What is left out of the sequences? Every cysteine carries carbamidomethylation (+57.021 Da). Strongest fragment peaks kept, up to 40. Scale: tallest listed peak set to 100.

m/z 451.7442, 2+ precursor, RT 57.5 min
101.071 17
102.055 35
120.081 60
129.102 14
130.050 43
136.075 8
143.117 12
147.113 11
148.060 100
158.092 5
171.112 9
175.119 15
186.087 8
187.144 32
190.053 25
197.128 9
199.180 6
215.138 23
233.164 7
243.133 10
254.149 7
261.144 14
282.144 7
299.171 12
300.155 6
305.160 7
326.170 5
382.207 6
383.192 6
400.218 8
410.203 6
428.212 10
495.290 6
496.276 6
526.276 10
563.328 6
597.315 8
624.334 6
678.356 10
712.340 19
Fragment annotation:
148.060 → y1
261.144 → y2
215.138 → b2
400.218 → b4
130.050 → y1-H2O
243.133 → y2-H2O
197.128 → b2-H2O
326.170 → b3-NH3
382.207 → b4-H2O
383.192 → b4-NH3
495.290 → b5-H2O
496.276 → b5-NH3
624.334 → b6-H2O
187.144 → a2
143.117 → internal GL-CO
158.092 → internal QG-CO
171.112 → internal GL
186.087 → internal QG
282.144 → internal GLE-H2O
299.171 → internal LQG
300.155 → internal GLE
428.212 → internal QGLE
101.071 → imm(Q)
102.055 → imm(E)
Plausible peptides:
* TLQGLEIE | 0.75
* TIQGLEIE | 0.25
Mass alone cannot separate the I and L versions.
Precursor neutral mass: 901.474 Da

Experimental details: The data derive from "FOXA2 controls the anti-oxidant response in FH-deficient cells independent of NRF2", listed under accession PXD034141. The sample derives from Mus musculus. Experimental condition: strain: Fh1-/- clone 1 cell line; material: cells; genotype: Fh1 knockout; time: 48 hours culture; extract: RIME immunoprecipitation, on-bead tryptic digest. Digest: trypsin. Spectra from Q Exactive HF, fragmentation method HCD.